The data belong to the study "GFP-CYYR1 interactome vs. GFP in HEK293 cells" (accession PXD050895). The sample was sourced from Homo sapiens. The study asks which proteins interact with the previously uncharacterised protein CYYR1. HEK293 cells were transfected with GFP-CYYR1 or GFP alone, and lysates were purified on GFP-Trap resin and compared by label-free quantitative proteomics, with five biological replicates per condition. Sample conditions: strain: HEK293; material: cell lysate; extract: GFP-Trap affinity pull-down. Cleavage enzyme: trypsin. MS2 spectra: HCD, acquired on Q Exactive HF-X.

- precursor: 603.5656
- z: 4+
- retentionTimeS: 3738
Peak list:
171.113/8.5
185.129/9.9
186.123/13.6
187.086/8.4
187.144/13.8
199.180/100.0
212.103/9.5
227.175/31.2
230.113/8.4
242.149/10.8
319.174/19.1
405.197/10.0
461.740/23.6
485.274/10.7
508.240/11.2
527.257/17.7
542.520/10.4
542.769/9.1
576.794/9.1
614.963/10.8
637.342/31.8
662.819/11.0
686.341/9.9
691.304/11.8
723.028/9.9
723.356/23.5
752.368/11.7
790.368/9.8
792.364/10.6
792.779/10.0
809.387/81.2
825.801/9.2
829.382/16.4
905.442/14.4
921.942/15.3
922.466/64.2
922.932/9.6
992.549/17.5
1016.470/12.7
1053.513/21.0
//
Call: LLQTIGKGEFGDVMLGDYRGNK
ID confidence: 99%
Other contenders: none
Formula: C106H171N29O33S | Monoisotopic mass: 2410.2315 Da | Mass error: +0.8 ppm | Intensity explained: 75% | Bond coverage: 11 of 21 | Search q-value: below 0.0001 | Protein match: Tyrosine-protein kinase CSK (CSK, P41240) | Residues: 197-218 | Taxon: Homo sapiens
Explained peaks:
171.113	internal IG
186.123	internal GK
199.180	a2
212.103	internal QT-H2O
227.175	b2
230.113	internal QT
242.149	internal LQ
319.174	y5++
405.197	y7++
461.740	y8++
527.257	y9++
576.794	y10++
614.963	y17+++
637.342	y5
662.819	y12++
686.341	y19+++
752.368	y6
792.364	y7-NH3
809.387	y7
829.382	y15++
905.442	y8-NH3
921.942	y17++
922.466	y8
1053.513	y9